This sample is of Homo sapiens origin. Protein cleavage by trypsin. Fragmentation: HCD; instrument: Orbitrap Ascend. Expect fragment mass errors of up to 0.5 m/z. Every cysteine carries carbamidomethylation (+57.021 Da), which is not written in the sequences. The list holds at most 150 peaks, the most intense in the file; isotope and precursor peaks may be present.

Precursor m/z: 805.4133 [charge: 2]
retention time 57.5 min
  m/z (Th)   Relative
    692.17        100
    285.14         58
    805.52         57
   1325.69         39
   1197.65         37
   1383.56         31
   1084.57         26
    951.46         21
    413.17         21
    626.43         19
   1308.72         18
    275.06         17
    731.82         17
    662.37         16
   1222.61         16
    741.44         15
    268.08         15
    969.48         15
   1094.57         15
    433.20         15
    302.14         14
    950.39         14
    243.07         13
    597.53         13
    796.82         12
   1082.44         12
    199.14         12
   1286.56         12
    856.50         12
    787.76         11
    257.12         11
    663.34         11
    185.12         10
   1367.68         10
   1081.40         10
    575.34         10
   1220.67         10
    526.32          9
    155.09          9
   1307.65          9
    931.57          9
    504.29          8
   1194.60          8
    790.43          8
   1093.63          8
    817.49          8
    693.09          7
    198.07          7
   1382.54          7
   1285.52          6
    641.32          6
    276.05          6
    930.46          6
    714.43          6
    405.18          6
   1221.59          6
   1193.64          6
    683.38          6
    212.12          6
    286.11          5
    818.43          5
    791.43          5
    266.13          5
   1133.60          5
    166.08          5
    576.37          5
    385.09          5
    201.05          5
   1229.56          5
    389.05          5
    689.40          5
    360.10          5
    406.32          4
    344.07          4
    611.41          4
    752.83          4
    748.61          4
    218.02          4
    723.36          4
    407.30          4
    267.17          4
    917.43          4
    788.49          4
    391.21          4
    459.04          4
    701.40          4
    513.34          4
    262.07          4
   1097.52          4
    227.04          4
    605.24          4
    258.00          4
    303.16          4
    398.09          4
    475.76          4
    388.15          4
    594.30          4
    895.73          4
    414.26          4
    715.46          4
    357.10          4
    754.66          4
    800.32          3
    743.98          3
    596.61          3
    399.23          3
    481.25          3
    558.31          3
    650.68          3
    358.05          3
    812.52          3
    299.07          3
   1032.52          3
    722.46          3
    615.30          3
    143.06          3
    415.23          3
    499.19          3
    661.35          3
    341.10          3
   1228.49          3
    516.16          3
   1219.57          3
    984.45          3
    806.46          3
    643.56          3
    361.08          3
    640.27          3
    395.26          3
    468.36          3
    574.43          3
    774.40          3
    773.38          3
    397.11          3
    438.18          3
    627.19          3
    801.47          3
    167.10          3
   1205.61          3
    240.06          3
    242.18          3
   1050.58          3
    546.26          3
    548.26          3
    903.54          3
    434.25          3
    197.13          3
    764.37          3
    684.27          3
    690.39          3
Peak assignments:
| m/z | ion |
|---|---|
| 185.12 | y1 +R[Label:13C(6)15N(4)] |
| 513.34 | y4 +QSI |
| 626.43 | y5 +L |
| 741.44 | y6 +D |
| 856.50 | y7 +D |
| 969.48 | y8 +I |
| 1084.57 | y9 +D |
| 1197.65 | y10 +L |
| 1325.69 | y11 +Q |
| 731.82 | y12^2+ +H |
| 285.14 | b2 +FH |
| 413.17 | b3 +Q |
| 526.32 | b4 +L |
| 641.32 | b5 +D |
| 984.45 | b8 +IDD |
| 1097.52 | b9 +L |
| 951.46 | y8-H2O |
| 1307.65 | y11-H2O |
| 1308.72 | y11-NH3 |
| 268.08 | b2-NH3 |
| 395.26 | b3-H2O |
| 257.12 | a2 |
| 414.26 | b3 isotope |
Sequences that fit:
1) FHQLDIDDLQSIR[Label:13C(6)15N(4)] | very strong, 99%
PTMs: a heavy SILAC label on R13
Chemical formula: C64[13C]6H110N16[15N]4O23
Calculated mass: 1608.8135 Da
Mass error: -0.9 ppm
Matched intensity: 30%
Bond coverage: 10 of 12
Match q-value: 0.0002